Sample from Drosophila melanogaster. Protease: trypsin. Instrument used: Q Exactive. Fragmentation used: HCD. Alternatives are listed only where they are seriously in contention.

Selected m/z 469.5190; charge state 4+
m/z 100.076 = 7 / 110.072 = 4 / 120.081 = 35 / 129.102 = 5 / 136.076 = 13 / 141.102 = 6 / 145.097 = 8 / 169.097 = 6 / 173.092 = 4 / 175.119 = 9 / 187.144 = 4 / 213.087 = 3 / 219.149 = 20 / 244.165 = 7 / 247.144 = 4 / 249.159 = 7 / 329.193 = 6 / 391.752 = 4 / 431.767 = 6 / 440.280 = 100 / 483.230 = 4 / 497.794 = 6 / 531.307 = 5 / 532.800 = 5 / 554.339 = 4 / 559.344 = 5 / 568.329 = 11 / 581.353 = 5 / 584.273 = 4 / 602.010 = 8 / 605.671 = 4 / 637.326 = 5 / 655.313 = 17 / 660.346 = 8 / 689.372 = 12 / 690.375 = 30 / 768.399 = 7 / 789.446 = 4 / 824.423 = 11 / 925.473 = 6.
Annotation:
ion	m/z
y1	175.119
y3	329.193
y7^2	391.752
y8^2	440.280
y9^2	497.794
y10^2	554.339
y15^3	568.329
y16^3	602.010
b2	173.092
b6	655.313
b7	768.399
y5-17	581.353
y8-17^2	431.767
a2	145.097
int(PA-28)	141.102
int(PA)	169.097
int(PD)	213.087
int(NRPD)	483.230
Interpretation: ATNRPDIIDPAILRPGR
Confidence: moderate, 80%
Not ruled out: ATNRPDLIDPALLRPGR (very weak, 20%)
The I/L forms fit the peaks equally well.
Neutral mass: 1874.047 Da